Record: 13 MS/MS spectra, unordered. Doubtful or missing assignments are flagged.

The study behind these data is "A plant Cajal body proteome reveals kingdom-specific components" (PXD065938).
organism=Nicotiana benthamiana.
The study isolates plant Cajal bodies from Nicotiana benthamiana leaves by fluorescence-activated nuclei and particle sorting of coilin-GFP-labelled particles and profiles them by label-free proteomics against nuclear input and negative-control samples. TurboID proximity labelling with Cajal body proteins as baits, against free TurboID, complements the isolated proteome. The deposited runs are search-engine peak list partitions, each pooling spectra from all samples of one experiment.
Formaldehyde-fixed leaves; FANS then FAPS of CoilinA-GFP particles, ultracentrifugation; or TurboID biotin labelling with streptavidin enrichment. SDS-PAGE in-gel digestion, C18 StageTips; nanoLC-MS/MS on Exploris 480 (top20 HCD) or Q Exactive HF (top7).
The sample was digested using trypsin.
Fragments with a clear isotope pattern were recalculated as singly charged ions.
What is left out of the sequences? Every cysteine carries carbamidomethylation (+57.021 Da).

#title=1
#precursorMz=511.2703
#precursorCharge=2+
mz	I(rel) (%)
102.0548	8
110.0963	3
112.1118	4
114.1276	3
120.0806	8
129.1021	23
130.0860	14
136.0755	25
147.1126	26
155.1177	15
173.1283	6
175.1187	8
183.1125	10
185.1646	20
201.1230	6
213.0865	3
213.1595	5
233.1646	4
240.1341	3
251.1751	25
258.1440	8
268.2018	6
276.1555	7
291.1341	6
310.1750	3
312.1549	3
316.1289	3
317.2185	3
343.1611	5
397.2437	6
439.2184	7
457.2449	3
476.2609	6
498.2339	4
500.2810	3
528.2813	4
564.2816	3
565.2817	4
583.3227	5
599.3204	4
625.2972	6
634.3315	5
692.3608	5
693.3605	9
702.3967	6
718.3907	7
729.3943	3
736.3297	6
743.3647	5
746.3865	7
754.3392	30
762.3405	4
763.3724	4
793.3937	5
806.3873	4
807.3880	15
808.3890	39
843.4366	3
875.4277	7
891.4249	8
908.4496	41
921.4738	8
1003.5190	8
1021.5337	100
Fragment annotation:
147.1126	y1
276.1555	y2
439.2184	y3
625.2972	y4
754.3392	y5
155.1177	b1
268.2018	b2
397.2437	b3
583.3227	b4
746.3865	b5
875.4277	b6
129.1021	y1-H2O
130.0860	y1-NH3
258.1440	y2-H2O
736.3297	y5-H2O
251.1751	b2-NH3
718.3907	a5
1021.5337	p
102.0548	imm(E)
136.0755	imm(Y)
Candidate peptides: {"[+26.0157]-KLEWYEK": "85%", "anything else": "15%"}
Mods: an acetaldehyde adduct on the N-terminus | Neutral mass: 1020.526 Da | Order taken from the database: none

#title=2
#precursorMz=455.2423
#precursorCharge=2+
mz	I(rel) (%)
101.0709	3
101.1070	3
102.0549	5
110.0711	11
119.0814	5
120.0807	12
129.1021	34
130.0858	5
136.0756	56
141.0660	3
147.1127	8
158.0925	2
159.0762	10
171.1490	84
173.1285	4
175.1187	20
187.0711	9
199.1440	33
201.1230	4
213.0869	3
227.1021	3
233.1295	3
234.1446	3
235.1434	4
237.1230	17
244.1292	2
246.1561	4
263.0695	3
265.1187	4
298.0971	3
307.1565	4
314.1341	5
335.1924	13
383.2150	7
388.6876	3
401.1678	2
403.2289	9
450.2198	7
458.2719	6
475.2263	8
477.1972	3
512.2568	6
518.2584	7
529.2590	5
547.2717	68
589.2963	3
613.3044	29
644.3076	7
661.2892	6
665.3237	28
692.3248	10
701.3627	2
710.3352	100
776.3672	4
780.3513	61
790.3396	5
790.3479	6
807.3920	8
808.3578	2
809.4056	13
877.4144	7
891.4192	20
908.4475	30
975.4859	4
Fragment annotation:
147.1127	y1
234.1446	y2
335.1924	y3
450.2198	y4
547.2717	y5
710.3352	y6
809.4056	y7
199.1440	b2
129.1021	y1-H2O
130.0858	y1-NH3
529.2590	y5-H2O
692.3248	y6-H2O
171.1490	a2
213.0869	PD internal
314.1341	PDT internal
401.1678	PDTS internal
477.1972	YPDT internal
101.1070	imm(K)
136.0756	imm(Y)
Candidate peptides: {"VVYPDTSK selected as M+1": "99%"}
Mods: none | Neutral mass: 908.470 Da (M+1 peak) | Order taken from the database: none

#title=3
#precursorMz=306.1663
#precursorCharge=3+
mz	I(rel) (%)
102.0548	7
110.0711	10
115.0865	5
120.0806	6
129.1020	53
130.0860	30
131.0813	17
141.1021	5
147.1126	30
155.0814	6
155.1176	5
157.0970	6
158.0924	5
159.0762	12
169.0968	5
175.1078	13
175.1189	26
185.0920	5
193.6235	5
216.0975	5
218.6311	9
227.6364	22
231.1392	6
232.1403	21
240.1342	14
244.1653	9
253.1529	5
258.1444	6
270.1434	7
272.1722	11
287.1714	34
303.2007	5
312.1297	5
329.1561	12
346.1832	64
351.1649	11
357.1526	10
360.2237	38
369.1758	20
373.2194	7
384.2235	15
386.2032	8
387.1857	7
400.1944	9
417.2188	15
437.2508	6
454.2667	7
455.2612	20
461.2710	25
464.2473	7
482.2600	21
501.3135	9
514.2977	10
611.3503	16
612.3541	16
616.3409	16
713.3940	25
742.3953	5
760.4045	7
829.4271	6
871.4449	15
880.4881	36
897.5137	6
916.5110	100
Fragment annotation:
175.1189	y1
272.1722	y2
373.2194	y3
501.3135	y4
616.3409	y5
713.3940	y6
158.0924	y1-NH3
185.0920	b2-H2O
175.1078	a2
Candidate peptides: {"TTPDKTPR selected as M+1": "90%", "EKEIANGR": "5%"}
Another sequence also explains some of the peaks.
Mods: none | Neutral mass: 915.477 Da (M+1 peak) | Order taken from the database: none

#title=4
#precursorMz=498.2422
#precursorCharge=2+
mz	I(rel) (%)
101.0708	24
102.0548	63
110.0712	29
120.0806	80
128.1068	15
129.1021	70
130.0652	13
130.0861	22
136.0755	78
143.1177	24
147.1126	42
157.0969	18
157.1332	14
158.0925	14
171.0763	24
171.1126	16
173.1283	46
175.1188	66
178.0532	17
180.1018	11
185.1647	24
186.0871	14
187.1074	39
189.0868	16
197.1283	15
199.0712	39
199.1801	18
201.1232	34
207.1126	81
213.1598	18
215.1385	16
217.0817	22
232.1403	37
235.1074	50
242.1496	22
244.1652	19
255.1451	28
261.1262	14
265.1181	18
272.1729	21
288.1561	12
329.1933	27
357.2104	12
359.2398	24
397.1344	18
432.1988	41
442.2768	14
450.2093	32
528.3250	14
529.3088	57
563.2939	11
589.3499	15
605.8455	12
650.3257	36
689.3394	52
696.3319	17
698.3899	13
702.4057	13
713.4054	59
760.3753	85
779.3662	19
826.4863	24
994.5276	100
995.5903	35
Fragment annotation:
175.1188	y1
232.1403	y2
329.1933	y3
442.2768	y4
529.3088	y5
689.3394	y6
760.3753	y7
235.1074	b2
158.0925	y1-NH3
207.1126	a2
120.0806	imm(F)
Candidate peptides: {"SFACSLPGR selected as M+1": "99%"}
Mods: only the fixed ones | Neutral mass: 994.470 Da (M+1 peak) | Order taken from the database: S1-F2

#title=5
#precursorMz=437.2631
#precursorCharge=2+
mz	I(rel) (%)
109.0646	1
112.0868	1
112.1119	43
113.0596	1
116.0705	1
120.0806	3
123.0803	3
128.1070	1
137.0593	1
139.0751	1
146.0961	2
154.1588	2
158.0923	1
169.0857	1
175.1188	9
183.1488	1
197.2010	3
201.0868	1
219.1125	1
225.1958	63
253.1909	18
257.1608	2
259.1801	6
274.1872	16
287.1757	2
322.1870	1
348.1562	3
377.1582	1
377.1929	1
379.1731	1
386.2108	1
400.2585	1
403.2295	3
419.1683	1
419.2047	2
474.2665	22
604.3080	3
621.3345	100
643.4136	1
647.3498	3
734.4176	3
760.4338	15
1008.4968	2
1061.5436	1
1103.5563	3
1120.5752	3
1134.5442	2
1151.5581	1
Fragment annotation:
175.1188	y1
274.1872	y2
403.2295	y3
474.2665	y4
621.3345	y5
734.4176	y6
253.1909	b2
400.2585	b3
158.0923	y1-NH3
257.1608	y2-NH3
604.3080	y5-NH3
112.1119	a1
225.1958	a2
201.0868	AE internal
219.1125	FA internal
348.1562	FAE internal
112.0868	imm(R-NH3)
120.0806	imm(F)
Candidate peptides: {"[+26.0157]-LLFAEVR": "75%", "anything else": "25%"}
Neutral mass: 872.512 Da

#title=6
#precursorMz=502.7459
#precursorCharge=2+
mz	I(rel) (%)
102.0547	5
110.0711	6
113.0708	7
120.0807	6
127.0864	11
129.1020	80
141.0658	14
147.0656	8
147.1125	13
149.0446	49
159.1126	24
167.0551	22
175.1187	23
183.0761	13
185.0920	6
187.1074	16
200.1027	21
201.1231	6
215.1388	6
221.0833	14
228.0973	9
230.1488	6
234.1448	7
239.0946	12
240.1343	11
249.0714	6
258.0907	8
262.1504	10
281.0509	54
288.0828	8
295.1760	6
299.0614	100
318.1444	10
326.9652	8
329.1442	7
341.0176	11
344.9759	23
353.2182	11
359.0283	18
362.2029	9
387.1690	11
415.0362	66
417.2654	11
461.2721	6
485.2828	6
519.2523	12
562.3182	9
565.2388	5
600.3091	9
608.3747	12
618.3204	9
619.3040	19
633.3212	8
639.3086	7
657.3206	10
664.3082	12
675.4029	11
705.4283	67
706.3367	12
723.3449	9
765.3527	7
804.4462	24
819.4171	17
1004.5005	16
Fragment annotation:
175.1187	y1
262.1504	y2
519.2523	y5
618.3204	y6
765.3527	y7
141.0658	b2
240.1343	b3
387.1690	b4
600.3091	y6-H2O
113.0708	a2
Candidate peptides: {"[+26.0157]-GGVM[+15.9949]VAADSR": "35%", "anything else": "65%"}
Neutral mass: 1003.477 Da

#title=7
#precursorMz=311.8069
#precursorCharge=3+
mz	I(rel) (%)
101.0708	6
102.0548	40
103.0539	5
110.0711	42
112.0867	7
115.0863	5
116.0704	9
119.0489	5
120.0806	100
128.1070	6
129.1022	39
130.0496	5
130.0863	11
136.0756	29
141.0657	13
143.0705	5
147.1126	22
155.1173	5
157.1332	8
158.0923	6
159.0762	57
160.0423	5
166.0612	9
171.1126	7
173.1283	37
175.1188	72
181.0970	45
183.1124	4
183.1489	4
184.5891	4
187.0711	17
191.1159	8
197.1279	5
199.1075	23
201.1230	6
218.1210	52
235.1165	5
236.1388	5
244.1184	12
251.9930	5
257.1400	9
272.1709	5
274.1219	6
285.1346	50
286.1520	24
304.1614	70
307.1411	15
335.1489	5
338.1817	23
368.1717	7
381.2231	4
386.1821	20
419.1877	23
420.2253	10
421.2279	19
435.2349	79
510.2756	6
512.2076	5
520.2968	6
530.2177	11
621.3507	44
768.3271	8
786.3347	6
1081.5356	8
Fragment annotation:
175.1188	y1
304.1614	y2
419.1877	y3
786.3347	y6
285.1346	b2
143.0705	b2 2+
386.1821	b3
158.0923	y1-NH3
286.1520	y2-H2O
530.2177	y4-H2O
768.3271	y6-H2O
368.1717	b3-H2O
184.5891	b3-H2O 2+
257.1400	a2
102.0548	imm(E)
110.0711	imm(H)
112.0867	imm(R-NH3)
120.0806	imm(F)
Candidate peptides: {"FHTEN[+0.9840]ER": "99%"}
Mods: deamidation on N5 | Neutral mass: 932.399 Da | Order taken from the database: none

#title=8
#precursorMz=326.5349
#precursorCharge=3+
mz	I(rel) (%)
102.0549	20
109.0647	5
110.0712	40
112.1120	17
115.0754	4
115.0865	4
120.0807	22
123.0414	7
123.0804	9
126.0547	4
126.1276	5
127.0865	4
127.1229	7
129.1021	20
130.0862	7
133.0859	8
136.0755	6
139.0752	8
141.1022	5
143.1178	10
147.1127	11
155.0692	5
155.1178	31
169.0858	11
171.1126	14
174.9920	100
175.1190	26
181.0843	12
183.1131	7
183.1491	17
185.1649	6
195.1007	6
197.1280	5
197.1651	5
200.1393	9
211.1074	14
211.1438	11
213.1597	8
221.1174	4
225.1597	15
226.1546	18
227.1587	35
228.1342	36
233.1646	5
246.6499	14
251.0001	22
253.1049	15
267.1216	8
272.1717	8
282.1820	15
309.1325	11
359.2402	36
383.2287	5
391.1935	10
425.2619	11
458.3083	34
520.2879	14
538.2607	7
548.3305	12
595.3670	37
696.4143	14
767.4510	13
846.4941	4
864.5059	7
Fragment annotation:
175.1190	y1
359.2402	y3
458.3083	y4
595.3670	y5
696.4143	y6
767.4510	y7
211.1438	b2
282.1820	b3
383.2287	b4
520.2879	b5
112.1120	a1
183.1491	a2
110.0712	imm(H)
Candidate peptides: {"[+26.0157]-LAATHVALR": "80%", "anything else": "20%"}
Neutral mass: 976.583 Da

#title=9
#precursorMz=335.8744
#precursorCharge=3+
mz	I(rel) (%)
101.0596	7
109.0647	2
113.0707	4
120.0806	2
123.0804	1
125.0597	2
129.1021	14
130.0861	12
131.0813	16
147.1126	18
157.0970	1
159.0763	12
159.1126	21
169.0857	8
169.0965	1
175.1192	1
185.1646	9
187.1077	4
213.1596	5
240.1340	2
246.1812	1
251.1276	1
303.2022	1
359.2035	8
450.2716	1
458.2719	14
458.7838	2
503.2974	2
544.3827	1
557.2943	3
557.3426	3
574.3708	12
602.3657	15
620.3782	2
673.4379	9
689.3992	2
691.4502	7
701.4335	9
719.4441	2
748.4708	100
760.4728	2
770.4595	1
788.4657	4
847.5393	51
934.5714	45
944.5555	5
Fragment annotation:
147.1126	y1
246.1812	y2
303.2022	y3
544.3827	y5
691.4502	y6
748.4708	y7
847.5393	y8
934.5714	y9
159.0763	b2
129.1021	y1-H2O
130.0861	y1-NH3
458.7838	y9-H2O 2+
240.1340	b3-H2O
131.0813	a2
157.0970	VG internal
159.1126	SV-CO internal
169.0965	SV-H2O internal
187.1077	SV internal
120.0806	imm(F)
Candidate peptides: {"ASVGFK[+42.0470]AGVK": "90%"}
Mods: trimethylation on K6 | Neutral mass: 1004.601 Da | Order taken from the database: K6-A7

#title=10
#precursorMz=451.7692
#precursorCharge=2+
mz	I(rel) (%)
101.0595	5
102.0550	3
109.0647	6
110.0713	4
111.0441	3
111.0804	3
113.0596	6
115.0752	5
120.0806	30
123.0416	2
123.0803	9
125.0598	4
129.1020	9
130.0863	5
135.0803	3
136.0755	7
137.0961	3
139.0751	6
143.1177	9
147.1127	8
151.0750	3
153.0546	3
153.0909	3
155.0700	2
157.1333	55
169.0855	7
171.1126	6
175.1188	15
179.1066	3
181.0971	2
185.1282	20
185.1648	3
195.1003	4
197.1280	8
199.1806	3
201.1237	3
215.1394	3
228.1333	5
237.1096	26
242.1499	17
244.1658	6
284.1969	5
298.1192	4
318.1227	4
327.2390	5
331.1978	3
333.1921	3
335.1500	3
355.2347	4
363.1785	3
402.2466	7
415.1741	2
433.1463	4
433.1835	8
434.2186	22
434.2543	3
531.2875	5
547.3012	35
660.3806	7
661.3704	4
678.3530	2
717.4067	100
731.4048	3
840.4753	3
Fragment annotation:
175.1188	y1
335.1500	y2
434.2186	y3
547.3012	y4
660.3806	y5
717.4067	y6
185.1282	b2
242.1499	b3
355.2347	b4
318.1227	y2-NH3
157.1333	a2
327.2390	a4
143.1177	LG-CO internal
171.1126	LG internal
284.1969	LGL internal
Candidate peptides: {"ALGLIVCR selected as M+1": "99%"}
Mods: only the fixed ones | Neutral mass: 901.524 Da (M+1 peak) | Order taken from the database: A1-L2

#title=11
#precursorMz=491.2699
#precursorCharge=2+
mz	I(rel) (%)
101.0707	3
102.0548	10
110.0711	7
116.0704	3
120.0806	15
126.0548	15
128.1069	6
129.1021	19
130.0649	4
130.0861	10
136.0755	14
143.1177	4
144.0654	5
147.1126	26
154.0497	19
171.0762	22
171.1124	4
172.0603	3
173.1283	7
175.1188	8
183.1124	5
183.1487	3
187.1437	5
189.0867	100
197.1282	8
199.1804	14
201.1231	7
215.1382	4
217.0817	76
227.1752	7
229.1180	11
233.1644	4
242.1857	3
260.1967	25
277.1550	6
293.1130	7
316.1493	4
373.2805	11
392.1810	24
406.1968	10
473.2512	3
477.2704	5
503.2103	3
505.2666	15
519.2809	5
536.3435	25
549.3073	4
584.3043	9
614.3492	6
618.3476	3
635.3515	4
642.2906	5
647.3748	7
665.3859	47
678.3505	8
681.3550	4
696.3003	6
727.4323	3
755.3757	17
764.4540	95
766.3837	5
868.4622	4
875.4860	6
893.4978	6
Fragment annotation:
147.1126	y1
260.1967	y2
373.2805	y3
536.3435	y4
665.3859	y5
201.1231	b2
316.1493	b3
129.1021	y1-H2O
130.0861	y1-NH3
242.1857	y2-H2O
647.3748	y5-H2O
183.1124	b2-H2O
173.1283	a2
406.1968	EYI internal
519.2809	EYIL internal
102.0548	imm(E)
136.0755	imm(Y)
Candidate peptides: {"ISDEYILK selected as M+1": "98%"}
Mods: none | Neutral mass: 980.525 Da (M+1 peak) | Order taken from the database: I1-S2

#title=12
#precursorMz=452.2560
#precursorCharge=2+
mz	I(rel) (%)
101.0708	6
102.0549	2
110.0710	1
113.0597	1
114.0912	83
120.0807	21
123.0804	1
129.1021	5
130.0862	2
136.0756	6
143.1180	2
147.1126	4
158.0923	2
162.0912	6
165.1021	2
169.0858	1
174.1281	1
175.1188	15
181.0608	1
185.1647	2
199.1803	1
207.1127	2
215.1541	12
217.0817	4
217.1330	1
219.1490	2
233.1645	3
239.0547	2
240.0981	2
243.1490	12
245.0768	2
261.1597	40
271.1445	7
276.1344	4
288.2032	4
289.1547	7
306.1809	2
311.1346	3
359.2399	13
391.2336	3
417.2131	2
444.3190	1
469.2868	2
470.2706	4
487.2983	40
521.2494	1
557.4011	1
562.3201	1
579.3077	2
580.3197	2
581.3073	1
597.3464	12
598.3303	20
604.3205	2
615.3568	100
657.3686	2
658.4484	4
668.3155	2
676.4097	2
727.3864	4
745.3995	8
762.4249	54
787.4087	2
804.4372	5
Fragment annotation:
175.1188	y1
288.2032	y2
359.2399	y3
487.2983	y4
615.3568	y5
762.4249	y6
289.1547	b2
417.2131	b3
158.0923	y1-NH3
469.2868	y4-H2O
470.2706	y4-NH3
598.3303	y5-NH3
745.3995	y6-NH3
271.1445	b2-H2O
114.0912	a1
261.1597	a2
276.1344	FQ internal
101.0708	imm(Q)
120.0807	imm(F)
Candidate peptides: {"[+42.0106]-VFQQALR": "85%", "anything else": "15%"}
Mods: acetylation on the N-terminus | Neutral mass: 902.497 Da | Order taken from the database: none

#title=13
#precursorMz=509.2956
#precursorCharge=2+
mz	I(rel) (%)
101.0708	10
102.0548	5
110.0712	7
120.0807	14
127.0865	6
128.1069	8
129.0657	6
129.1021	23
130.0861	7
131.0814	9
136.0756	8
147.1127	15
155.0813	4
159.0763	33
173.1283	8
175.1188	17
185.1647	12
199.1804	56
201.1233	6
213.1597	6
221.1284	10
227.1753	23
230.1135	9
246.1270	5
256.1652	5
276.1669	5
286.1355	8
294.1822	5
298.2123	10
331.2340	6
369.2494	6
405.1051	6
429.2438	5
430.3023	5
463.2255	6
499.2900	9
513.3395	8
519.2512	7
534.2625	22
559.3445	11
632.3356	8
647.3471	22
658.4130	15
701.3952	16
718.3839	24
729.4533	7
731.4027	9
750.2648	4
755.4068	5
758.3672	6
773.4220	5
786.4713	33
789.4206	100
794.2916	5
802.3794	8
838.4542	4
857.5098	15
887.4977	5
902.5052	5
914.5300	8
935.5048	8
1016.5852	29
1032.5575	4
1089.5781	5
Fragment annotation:
147.1127	y1
331.2340	y3
430.3023	y4
559.3445	y5
658.4130	y6
729.4533	y7
786.4713	y8
857.5098	y9
914.5300	y10
159.0763	b2
230.1135	b3
129.1021	y1-H2O
130.0861	y1-NH3
131.0814	a2
499.2900	p-H2O 2+
102.0548	imm(E)
Candidate peptides: {"TGAGAVEVALK selected as M+2": "99%"}
Mods: none | Neutral mass: 1016.577 Da (M+2 peak) | Order taken from the database: A9-L10